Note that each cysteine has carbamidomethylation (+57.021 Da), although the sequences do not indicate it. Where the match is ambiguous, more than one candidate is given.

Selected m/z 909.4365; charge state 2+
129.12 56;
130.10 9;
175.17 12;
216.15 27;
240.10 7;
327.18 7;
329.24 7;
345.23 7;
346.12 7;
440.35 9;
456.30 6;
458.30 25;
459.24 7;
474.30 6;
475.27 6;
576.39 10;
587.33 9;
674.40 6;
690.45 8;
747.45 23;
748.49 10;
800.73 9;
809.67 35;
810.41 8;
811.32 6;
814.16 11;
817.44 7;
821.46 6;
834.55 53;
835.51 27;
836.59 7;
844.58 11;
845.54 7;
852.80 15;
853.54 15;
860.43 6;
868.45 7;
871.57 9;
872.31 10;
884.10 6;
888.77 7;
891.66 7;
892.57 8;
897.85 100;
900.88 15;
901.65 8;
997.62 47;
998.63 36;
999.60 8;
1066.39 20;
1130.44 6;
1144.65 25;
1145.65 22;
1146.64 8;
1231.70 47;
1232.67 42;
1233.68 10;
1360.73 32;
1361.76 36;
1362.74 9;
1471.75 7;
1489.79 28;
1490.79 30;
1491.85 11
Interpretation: ISKEESFYSGNSNSLR
Est. probability: 0.99
PTMs: none | Precursor mass error: -0.4 ppm | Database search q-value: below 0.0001 | Protein: Endonuclease/exonuclease/phosphatase family protein (TGME49_293190, A0A125YFF2) | Order taken from the database: I1-S2, S12-L15
Ion assignments: {"y1": 175.17, "b3": 329.24, "b4-H2O": 440.35, "b4": 458.30, "b4 M+1": 459.24, "y5": 576.39, "b5": 587.33, "b6": 674.40, "y6": 690.45, "y7": 747.45, "y7 M+1": 748.49, "y14-H2O²⁺": 800.73, "y14²⁺": 809.67, "y8-NH3": 817.44, "b7": 821.46, "y8": 834.55, "y8 M+1": 835.51, "precursor-H2O²⁺": 900.88, "y9": 997.62, "y9 M+1": 998.63, "y10": 1144.65, "y10 M+1": 1145.65, "y11": 1231.70, "y11 M+1": 1232.67, "y12": 1360.73, "y13-H2O": 1471.75, "y13": 1489.79, "y13 M+1": 1490.79}

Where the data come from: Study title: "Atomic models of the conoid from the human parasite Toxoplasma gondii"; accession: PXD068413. Organism: Toxoplasma gondii. Peptides were generated by digestion with trypsin. The instrument in this experiment was Orbitrap Eclipse. Low-resolution MS/MS; allow 0.5 m/z on fragment masses.